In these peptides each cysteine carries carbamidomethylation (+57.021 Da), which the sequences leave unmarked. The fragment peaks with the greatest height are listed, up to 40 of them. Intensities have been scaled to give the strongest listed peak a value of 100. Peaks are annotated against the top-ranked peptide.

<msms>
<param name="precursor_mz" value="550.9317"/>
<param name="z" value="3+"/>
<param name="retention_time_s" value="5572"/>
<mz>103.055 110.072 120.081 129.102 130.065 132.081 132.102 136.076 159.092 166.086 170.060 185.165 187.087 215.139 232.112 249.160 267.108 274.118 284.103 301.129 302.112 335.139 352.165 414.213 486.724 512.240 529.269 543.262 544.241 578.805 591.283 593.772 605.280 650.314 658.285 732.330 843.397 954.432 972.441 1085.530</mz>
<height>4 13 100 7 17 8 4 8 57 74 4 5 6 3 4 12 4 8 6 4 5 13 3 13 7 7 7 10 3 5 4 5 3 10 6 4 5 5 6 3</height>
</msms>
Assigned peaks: imm H = 110.072, imm F = 120.081, imm Y = 136.076, imm W = 159.092, y1 = 166.086, a2 = 249.160, HE internal = 267.108, DW-CO internal = 274.118, YH internal = 301.129, DW internal = 302.112, y2 = 352.165, b3 = 414.213, b8++ = 486.724, b11++ = 650.314, b5 = 658.285, b7 = 843.397, b8-H2O = 954.432, b8 = 972.441, b9 = 1085.530
Assignment: IYHEDGKEIVDWF
Confidence: 99%
Calculated monoisotopic mass: 1649.7726 Da; Explained intensity: 73%; Bond coverage: 7 of 12; Neutral mass: 1649.773 Da; Order not shown by the fragments: I1-H3, E4-D5, G6-K7, V10-D11

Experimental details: Sample organism: Homo sapiens. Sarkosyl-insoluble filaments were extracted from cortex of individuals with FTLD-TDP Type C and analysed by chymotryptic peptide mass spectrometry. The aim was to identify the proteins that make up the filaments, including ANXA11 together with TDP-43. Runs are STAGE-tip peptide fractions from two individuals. Recorded for this sample: material: prefrontal cortex, sarkosyl-insoluble filament extract; clinical group: FTLD-TDP type C; extract: sarkosyl-insoluble, chymotrypsin digest; fraction: 3. Enzyme: chymotrypsin. Run on Q Exactive Plus, fragmented with HCD.